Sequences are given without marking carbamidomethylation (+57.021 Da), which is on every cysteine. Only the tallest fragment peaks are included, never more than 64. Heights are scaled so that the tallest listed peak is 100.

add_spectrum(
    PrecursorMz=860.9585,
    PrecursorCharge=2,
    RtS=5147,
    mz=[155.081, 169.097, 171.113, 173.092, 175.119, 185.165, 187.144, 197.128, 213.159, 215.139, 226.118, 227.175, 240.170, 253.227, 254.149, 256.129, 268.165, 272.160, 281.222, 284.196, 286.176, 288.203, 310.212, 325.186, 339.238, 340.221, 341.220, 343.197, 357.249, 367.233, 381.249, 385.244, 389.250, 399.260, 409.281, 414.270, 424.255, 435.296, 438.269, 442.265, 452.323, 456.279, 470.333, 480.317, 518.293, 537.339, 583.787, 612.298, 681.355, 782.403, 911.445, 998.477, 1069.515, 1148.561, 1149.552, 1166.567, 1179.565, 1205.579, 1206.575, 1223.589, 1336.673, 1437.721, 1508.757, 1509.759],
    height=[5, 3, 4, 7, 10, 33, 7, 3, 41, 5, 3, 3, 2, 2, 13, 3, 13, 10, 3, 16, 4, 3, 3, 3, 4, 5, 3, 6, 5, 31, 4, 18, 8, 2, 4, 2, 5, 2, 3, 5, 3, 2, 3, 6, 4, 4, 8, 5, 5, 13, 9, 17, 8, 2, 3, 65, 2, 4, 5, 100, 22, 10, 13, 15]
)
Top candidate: IVATLGPASETYETIR
Probability: 0.99
Runners-up: n/a
Cleavages seen: 14 of 15
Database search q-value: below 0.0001
Protein: Pyruvate kinase (pyk, Q5LMG3)
Residues: 9-24
Protein's organism: Ruegeria pomeroyi
Observed mass: 1719.902 Da
Interpreted peaks:
y1: 175.119
y2: 288.203
y3: 389.250
y4: 518.293
y5: 681.355
y6: 782.403
y7: 911.445
y8: 998.477
y9: 1069.515
y10: 1166.567
y10++: 583.787
y11: 1223.589
y11++: 612.298
y12: 1336.673
y13: 1437.721
y14: 1508.757
b2: 213.159
b3: 284.196
b4: 385.244
y10-H2O: 1148.561
y11-H2O: 1205.579
b4-H2O: 367.233
b5-H2O: 480.317
b6-H2O: 537.339
a2: 185.165
a4: 357.249
internal GP: 155.081
internal PA: 169.097
internal VA: 171.113
internal AT: 173.092
internal TL-CO: 187.144
internal TL-H2O: 197.128
internal TL: 215.139
internal GPA: 226.118
internal VAT-H2O: 254.149
internal PAS: 256.129
internal LGP: 268.165
internal VAT: 272.160
internal ATL: 286.176
internal ATLG: 343.197
y11-H2O isotope: 1206.575
y14 isotope: 1509.759

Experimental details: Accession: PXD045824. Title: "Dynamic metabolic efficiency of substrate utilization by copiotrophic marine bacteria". Species listed for the study: Alteromonas macleodii and Ruegeria pomeroyi DSS-3. Sample details: strain: DSS-3; material: cells; medium: glucose + acetate. Proteins were digested with trypsin. Spectra from Orbitrap Fusion.